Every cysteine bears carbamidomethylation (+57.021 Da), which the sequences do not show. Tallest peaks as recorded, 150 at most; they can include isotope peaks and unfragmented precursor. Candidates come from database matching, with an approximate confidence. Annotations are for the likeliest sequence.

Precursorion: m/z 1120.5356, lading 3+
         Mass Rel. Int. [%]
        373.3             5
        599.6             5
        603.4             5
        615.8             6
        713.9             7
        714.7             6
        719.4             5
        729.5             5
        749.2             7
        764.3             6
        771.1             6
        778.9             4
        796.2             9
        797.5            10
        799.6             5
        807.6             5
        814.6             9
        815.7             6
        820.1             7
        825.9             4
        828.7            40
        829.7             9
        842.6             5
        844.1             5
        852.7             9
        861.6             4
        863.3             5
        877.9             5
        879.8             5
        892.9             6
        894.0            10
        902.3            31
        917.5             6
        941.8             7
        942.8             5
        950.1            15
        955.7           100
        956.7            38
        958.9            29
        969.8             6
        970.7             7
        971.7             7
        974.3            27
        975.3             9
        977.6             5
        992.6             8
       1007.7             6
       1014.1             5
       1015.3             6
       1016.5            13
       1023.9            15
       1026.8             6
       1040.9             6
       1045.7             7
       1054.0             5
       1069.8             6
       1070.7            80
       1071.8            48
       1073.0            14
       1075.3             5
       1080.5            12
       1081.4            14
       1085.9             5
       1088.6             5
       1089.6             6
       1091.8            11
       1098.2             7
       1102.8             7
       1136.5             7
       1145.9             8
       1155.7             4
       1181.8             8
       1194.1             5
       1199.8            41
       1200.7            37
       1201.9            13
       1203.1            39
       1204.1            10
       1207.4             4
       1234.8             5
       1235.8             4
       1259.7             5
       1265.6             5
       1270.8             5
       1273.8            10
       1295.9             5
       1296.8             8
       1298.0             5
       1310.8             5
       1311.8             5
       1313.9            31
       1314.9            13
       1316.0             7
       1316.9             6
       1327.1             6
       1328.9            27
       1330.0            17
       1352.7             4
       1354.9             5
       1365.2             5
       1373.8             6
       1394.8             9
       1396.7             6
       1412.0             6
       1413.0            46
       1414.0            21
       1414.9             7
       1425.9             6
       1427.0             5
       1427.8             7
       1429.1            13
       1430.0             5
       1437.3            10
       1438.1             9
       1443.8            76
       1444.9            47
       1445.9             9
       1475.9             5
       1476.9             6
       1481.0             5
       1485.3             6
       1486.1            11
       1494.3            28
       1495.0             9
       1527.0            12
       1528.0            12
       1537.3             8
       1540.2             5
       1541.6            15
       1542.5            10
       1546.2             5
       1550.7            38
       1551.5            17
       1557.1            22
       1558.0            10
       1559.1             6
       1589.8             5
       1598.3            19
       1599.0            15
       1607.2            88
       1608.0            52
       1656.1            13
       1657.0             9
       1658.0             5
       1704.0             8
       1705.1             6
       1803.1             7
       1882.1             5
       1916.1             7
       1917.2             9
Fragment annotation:
373.3	y3
615.8	y5
729.5	y6
955.7	y8
1070.7	y9
1199.8	y10
1328.9	y11
1443.8	y12
1557.1	y13
1704.0	y14
852.7	y14^2
1273.8	y21^2
814.6	b7
1313.9	b11
1413.0	b12
902.3	b15^2
1016.5	b17^2
1081.4	b18^2
1203.1	b20^2
1494.3	b25^2
1550.7	b26^2
1607.2	b27^2
1181.8	y10-H2O
1310.8	y11-H2O
1425.9	y12-H2O
797.5	b7-NH3
1295.9	b11-H2O
1296.8	b11-NH3
1394.8	b12-H2O
950.1	b16-H2O^2
956.7	y8 iso1
1071.8	y9 iso1
1298.0	b11-NH3 iso1
1314.9	b11 iso1
1330.0	y11 iso1
1414.0	b12 iso1
1427.0	y12-H2O iso1
1558.0	y13 iso1
1705.1	y14 iso1
Candidate sequences:
- DENLDNLKEEIVN(deam)EFIDEEDPENELLIK, probability 0.85
- anything else, probability 0.15
Modified residues: deamidation on N13; Molecular formula: C145H227N33O58; Monoisotopic mass: 3358.5828 Da; Error: +0.7 ppm; Matched intensity: 49%; Bonds covered: 15 of 27; Protein's organism: Staphylococcus aureus; Residues the ladder does not order: D1-L7, K8-I11, N13-E14, P21-E22, E24-L25

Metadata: Taxonomy: Staphylococcus aureus subsp. aureus str. Newman. The sample: strain: Newman; material: cells; medium: chemically defined medium without methionine; treatment: methionine addition after methionine deprivation; dose: 10 mM methionine; time: 60 min after methionine addition; method: Orbitrap Elite, label-free. Proteins were digested with trypsin. The experiment used CID for fragmentation. Fragment masses are of low resolution, good to about 0.5 m/z.